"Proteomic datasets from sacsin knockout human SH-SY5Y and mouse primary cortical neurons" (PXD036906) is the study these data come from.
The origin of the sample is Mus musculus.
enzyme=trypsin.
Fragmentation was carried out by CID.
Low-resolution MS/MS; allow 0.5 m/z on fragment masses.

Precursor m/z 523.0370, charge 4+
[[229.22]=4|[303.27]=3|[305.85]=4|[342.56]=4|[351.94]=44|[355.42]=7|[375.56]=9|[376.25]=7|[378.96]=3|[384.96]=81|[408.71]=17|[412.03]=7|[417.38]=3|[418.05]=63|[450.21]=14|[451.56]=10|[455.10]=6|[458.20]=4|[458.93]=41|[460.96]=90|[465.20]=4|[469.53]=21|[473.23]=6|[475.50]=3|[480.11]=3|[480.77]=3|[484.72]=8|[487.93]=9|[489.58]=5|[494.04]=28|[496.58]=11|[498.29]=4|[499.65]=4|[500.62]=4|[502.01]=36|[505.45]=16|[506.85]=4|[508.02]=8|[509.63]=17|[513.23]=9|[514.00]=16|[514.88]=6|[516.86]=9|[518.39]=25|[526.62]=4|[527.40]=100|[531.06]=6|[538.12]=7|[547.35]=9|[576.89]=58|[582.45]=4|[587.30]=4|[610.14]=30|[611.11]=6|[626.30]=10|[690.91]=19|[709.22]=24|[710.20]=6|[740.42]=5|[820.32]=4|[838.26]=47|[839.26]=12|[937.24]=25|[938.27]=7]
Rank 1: (tmt)-DK(tmt)VDHVVEVC(cam)FQR
Chance of being right: 99%
Modified residues: a TMT 6/10/11-plex tag on the N-terminus, a TMT 6/10/11-plex tag on K2 and carbamidomethylation on C10
Mass error: -0.1 ppm
Explained intensity: 67%
Cleavages seen: 7 of 12
Organism: Mus musculus
Observed mass: 2088.119 Da
Residues whose order the peaks leave open: D1-D4, F11-R13
Peak assignments: 384.96 [b6(3+)], 418.05 [b7(3+)], 450.21 [y3], 458.93 [b4(2+)], 460.96 [b8(3+)], 469.53 [y7(2+)], 494.04 [b9(3+)], 509.63 [y8-H2O(2+)], 527.40 [b5(2+)], 547.35 [b10(3+)], 576.89 [b6(2+)], 587.30 [y9(2+)], 610.14 [y4], 611.11 [y4 M+1], 626.30 [b7(2+)], 690.91 [b8(2+)], 709.22 [y5], 710.20 [y5 M+1], 740.42 [b9(2+)], 838.26 [y6], 839.26 [y6 M+1], 937.24 [y7], 938.27 [y7 M+1]